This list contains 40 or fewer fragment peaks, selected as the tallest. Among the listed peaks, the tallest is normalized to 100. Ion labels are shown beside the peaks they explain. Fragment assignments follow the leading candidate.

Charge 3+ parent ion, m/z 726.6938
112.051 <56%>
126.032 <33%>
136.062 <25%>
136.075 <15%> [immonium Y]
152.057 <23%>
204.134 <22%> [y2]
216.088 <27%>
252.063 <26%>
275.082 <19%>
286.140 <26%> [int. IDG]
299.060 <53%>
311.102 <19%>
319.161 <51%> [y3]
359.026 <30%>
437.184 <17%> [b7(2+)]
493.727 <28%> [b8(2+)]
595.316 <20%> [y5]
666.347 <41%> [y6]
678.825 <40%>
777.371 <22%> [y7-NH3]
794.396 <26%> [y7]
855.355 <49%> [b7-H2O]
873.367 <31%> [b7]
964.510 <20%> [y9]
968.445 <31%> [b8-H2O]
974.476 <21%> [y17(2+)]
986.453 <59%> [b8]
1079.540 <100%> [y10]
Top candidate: ETDNRQEIIDGLQAYIN(deam)GK, secure, 99%
Modifications: deamidation on N17
Molecular formula: C92H148N26O35
Monoisotopic mass: 2177.0600 Da
Precursor error: -0.2 ppm
Backbone bonds with an ion: 10 of 18
Measured neutral mass: 2177.060 Da
Order not shown by the fragments: E1-T2, D3-E7, G11-L12, Y15-I16, G18-K19

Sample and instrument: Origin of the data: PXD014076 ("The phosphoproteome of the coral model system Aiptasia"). This sample is of Exaiptasia diaphana origin. Sample details: material: whole anemones; extract: TiO2 phosphopeptide enrichment after high pH fractionation. The digesting enzyme was trypsin. Fragment peaks have been charge-reduced to 1+ wherever their charge could be determined.